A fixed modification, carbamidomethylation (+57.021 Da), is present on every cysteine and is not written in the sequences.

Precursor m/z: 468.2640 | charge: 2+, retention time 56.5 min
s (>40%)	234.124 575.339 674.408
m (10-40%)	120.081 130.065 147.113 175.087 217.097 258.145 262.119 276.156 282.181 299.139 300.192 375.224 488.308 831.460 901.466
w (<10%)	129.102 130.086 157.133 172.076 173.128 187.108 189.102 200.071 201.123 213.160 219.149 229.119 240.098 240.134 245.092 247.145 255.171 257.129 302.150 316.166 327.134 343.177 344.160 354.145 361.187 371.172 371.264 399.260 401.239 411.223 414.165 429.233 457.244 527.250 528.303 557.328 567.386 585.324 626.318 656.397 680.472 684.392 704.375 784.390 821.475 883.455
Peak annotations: 147.113: y(1)+ +K, 276.156: y(2)+ +E, 375.224: y(3)+ +V, 488.308: y(4)+ +L, 575.339: y(5)+ +S, 674.408: y(6)+ +V, 821.475: y(7)+ +F, 262.119: b(2)+ +NF, 361.187: b(3)+ +V, 129.102: y(1)-H2O+, 130.086: y(1)-NH3+, 258.145: y(2)-H2O+, 557.328: y(5)-H2O+, 656.397: y(6)-H2O+, 245.092: b(2)-NH3+, 343.177: b(3)-H2O+, 344.160: b(3)-NH3+, 234.124: a(2)+, 173.128: SL-CO internal, 187.108: VS internal, 201.123: SL internal, 213.160: LV internal, 219.149: FV-CO internal, 229.119: VE internal, 247.145: FV internal, 282.181: VSL-H2O internal, 300.192: VSL internal, 399.260: VSLV internal, 429.233: SLVE internal, 120.081: imm F
Interpretation: NFVSLVEK, 99%
Modifications: none
Chemical formula: C43H70N10O13
Monoisotopic mass: 934.5124 Da
Mass error: +1.1 ppm
Intensity explained: 76%
Measured neutral mass: 934.513 Da
Order not shown by the fragments: none

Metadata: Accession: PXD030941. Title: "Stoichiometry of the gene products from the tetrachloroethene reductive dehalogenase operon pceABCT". Digested with trypsin. Acquired on Orbitrap Exploris 480.